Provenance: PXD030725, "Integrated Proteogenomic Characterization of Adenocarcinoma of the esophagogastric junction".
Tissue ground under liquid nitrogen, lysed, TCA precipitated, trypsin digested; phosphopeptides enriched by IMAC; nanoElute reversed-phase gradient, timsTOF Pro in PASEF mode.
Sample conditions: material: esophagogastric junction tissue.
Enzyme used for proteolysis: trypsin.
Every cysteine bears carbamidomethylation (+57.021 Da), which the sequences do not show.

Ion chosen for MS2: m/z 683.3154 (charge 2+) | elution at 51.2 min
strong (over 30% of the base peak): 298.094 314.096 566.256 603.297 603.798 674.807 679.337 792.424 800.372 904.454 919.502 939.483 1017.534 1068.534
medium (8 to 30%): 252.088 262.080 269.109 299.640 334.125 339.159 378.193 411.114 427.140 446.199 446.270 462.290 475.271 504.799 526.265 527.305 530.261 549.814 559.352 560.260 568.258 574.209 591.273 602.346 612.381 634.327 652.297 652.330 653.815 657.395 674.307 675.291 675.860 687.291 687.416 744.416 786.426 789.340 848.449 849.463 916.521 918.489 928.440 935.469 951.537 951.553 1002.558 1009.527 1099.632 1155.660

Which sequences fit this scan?
CHEFLIFEDR
Certainty: firm, 99%

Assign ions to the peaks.
298.094 b2, 427.140 b3, 526.265 y8-NH3^2+, 566.256 y4, 574.209 b4, 603.297 y9^2+, 603.798 y9^2+ isotope, 674.307 p-H2O^2+, 674.807 p-NH3^2+, 679.337 y5, 687.291 b5, 792.424 y6, 800.372 b6, 939.483 y7, 1068.534 y8